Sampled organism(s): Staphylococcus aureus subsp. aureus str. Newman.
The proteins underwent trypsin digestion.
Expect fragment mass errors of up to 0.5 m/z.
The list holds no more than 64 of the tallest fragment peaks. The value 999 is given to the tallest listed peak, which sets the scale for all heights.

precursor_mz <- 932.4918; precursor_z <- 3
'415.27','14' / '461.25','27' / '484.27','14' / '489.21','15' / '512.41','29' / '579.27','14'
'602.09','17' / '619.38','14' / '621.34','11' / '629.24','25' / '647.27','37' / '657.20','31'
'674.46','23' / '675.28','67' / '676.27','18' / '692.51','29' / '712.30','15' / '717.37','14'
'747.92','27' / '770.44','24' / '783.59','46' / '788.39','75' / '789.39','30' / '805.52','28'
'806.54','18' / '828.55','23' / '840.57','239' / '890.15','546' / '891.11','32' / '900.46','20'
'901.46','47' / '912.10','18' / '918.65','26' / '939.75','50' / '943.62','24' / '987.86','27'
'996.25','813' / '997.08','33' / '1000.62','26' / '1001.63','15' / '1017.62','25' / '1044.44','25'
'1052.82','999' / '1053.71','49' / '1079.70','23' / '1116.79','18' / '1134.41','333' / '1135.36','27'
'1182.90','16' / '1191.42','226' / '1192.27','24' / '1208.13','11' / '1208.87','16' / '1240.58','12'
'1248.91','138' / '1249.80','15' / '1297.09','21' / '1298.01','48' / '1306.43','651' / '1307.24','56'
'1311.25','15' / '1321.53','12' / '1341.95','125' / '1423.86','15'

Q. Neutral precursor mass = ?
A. The expression (m/z − 1.00728) × 3 evaluates to 2794.454 Da.

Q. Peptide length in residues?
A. 24 residues.

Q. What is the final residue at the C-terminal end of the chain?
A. Residue: lysine (K).

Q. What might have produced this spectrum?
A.
1. LADDNYLLVVNAANTEK(+8)DFNWILK(+8) (firm, 99%)

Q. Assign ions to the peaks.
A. 1052.82 y18++, 996.25 y17++, 1306.43 y22++, 890.15 y15++, 1134.41 y19++, 840.57 y14++, 1191.42 y20++, 1248.91 y21++, 1341.95 y23++, 788.39 b7-NH3, 675.28 b6-NH3, 939.75 y16++, 901.46 b8-NH3, 783.59 y13++, 789.39 b7-NH3 isotope, 805.52 b7, 747.92 y12++, 1017.62 b9, 943.62 y7, 1079.70 y8, 828.55 y6, 900.46 b8-H2O, 806.54 b7 isotope, 676.27 b6-NH3 isotope

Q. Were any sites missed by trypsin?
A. There are none.

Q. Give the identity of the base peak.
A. The ion y18++ accounts for m/z 1052.82: the last 18 residues (LLVVNAANTEKDFNWILK), charge 2+.

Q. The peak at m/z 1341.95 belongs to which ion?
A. At m/z 1341.95 the ion is y23++, which denotes the last 23 residues (ADDNYLLVVNAANTEKDFNWILK), charge 2+.

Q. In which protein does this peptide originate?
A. Aminomethyltransferase (gcvT, A6QH81), residues 106 to 129.